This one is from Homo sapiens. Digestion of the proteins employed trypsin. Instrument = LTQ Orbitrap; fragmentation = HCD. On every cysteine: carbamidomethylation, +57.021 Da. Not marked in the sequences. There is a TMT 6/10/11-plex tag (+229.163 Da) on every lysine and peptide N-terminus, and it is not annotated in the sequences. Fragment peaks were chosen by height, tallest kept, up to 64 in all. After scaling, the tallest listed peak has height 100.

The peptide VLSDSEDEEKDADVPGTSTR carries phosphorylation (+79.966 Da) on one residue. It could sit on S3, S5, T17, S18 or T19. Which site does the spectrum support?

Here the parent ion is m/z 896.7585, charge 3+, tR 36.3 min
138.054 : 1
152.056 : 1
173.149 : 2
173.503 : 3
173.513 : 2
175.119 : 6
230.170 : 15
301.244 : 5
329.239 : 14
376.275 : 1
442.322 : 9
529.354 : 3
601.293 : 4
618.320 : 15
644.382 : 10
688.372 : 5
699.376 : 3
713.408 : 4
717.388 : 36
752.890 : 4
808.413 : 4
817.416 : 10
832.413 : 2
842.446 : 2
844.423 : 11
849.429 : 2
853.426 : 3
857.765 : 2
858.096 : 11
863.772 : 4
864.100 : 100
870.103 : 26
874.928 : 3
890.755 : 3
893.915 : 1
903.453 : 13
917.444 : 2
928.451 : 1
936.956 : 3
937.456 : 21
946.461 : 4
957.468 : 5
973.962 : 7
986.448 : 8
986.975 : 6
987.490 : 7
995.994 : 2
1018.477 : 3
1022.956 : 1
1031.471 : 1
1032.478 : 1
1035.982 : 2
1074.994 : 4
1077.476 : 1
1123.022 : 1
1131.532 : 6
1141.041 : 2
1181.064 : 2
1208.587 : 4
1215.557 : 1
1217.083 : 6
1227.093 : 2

The ions b3 at 529.354, b4 at 644.382 and y16++ at 1022.956 fit S5 and not S3. Modification at S5 explains y6 at 618.320, y7 at 717.388 and y9 at 903.453; modification at T17 does not. Compatible with y6 at 618.320, y7 at 717.388 and y9 at 903.453: S5. Not compatible: S18. Position of the modification: S5. Written out: VLSDS(+79.97)EDEEKDADVPGTSTR.

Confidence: near certain
Explained peaks:
y1	175.119
whole tag	230.170
a1	301.244
b1	329.239
b2	442.322
b3	529.354
y6-NH3	601.293
y6	618.320
b4	644.382
y11++	688.372
y7-H2O	699.376
b5-H3PO4	713.408
y7	717.388
y12++	752.890
y13-H2O++	808.413
y13++	817.416
y8	832.413
b6-H3PO4	842.446
b11-H3PO4++	844.423
precursor-H3PO4+++	864.100
y14++	874.928
precursor-H2O+++	890.755
y9	903.453
b13-H3PO4++	937.456
b7-H3PO4	957.468
y16-H3PO4++	973.962
b13++	986.448
y10	1018.477
y16++	1022.956
y17-H3PO4++	1031.471
b14++	1035.982
y18-H3PO4++	1074.994
y19-H3PO4++	1131.532
b19-H3PO4++	1208.587
b9-H3PO4	1215.557